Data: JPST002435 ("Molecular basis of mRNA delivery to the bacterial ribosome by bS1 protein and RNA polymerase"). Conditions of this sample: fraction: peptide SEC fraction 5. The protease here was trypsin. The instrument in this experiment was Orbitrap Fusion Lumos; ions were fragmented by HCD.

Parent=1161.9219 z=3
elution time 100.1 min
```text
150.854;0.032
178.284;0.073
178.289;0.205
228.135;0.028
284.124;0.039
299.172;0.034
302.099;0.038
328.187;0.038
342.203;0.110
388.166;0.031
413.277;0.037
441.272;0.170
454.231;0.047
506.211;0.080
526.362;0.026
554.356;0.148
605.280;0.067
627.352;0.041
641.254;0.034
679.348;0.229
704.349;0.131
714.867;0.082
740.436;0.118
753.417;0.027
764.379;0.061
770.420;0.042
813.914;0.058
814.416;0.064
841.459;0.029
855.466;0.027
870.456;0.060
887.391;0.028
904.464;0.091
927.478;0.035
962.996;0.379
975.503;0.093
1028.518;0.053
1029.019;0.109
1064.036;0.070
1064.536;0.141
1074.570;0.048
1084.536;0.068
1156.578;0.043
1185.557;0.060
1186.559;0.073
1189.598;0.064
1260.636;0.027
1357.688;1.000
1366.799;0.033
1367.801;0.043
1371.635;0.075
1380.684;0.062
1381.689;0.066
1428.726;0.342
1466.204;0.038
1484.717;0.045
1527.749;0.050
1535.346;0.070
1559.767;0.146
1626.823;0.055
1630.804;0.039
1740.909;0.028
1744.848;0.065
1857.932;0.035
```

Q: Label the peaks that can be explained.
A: {"506.211": "y(4)+", "605.280": "y(5)+ +V", "704.349": "y(6)+ +V", "904.464": "y(8)+ +SI", "975.503": "y(9)+ +A", "1074.570": "y(10)+ +V", "1189.598": "y(11)+ +D", "1260.636": "y(12)+ +A", "1357.688": "y(13)+ +P", "679.348": "y(13)++", "1428.726": "y(14)+ +A", "714.867": "y(14)++", "1559.767": "y(15)+ +M", "1630.804": "y(16)+ +A", "1744.848": "y(17)+ +N", "1857.932": "y(18)+ +I", "342.203": "b(3)+ +IDI", "441.272": "b(4)+ +V", "554.356": "b(5)+ +L", "740.436": "b(6)+ +W", "855.466": "b(7)+ +D", "1084.536": "b(9)+ +DN", "1380.684": "b(12)+ +PAQ", "1527.749": "b(13)+ +F", "1626.823": "b(14)+ +V", "413.277": "a(4)+", "526.362": "a(5)+", "228.135": "int. IN", "284.124": "int. PAD", "299.172": "int. INA", "328.187": "int. DIV", "388.166": "int. NAMA", "454.231": "int. PADVA", "1381.689": "b(12)+ iso1"}

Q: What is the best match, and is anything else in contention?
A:
- IDIVLWDDNPAQFVINAMAPADVASIVVDEDK	confident, 99%

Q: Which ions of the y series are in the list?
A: y4, y5, y6, y8, y9, y10, y11, y12, y13, y14, y15, y16, y17 and y18.

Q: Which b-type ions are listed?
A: b3, b4, b5, b6, b7, b9, b12, b13 and b14.

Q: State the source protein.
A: Transcription termination/antitermination protein NusA (nusA, P0AFF8), residues 271 to 302.

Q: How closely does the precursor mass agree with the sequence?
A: The theoretical value, m/z 1161.9166, yields a relative error of +4.6 ppm.